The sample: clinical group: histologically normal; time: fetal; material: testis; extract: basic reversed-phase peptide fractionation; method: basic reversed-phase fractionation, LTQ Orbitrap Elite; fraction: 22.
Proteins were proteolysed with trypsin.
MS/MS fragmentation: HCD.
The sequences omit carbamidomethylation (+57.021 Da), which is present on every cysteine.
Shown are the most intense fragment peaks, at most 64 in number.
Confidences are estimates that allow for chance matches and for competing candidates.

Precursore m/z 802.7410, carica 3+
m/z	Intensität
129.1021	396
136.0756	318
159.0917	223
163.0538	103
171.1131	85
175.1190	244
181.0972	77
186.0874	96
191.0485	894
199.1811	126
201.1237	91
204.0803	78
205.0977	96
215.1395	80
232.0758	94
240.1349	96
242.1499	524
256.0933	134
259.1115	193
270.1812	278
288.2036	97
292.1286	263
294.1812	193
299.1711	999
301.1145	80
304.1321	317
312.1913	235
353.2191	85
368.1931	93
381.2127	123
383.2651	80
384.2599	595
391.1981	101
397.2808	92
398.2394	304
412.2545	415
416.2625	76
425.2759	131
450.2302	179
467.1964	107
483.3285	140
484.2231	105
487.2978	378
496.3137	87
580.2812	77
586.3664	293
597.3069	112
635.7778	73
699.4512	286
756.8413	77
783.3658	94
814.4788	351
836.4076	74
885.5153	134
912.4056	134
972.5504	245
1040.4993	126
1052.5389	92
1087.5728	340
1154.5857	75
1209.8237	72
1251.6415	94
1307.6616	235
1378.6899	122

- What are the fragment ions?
  175.1190 = y1, 288.2036 = y2, 416.2625 = y3, 487.2978 = y4, 586.3664 = y5, 699.4512 = y6, 814.4788 = y7, 885.5153 = y8, 972.5504 = y9, 1087.5728 = y10, 1307.6616 = y12, 1378.6899 = y13, 191.0485 = b1, 304.1321 = b2, 240.1349 = b2-CH4SO, 484.2231 = b4-H2O, 597.3069 = b5-H2O, 163.0538 = a1, 292.1286 = int(AGY), 294.1812 = int(LPT-H2O), 299.1711 = int(VAQ), 301.1145 = int(ADN), 312.1913 = int(LPT), 412.2545 = int(LVAQ), 425.2759 = int(LPTI), 496.3137 = int(PTIIA), 136.0756 = immonium Y

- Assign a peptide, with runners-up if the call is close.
  #1 [Carbamyl]-M[Oxidation]LPTIIADNAGYDSADLVAQLR, probability 99%

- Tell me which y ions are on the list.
  y1, y2, y3, y4, y5, y6, y7, y8, y9, y10, y12 and y13.

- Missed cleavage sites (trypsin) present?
  It has none.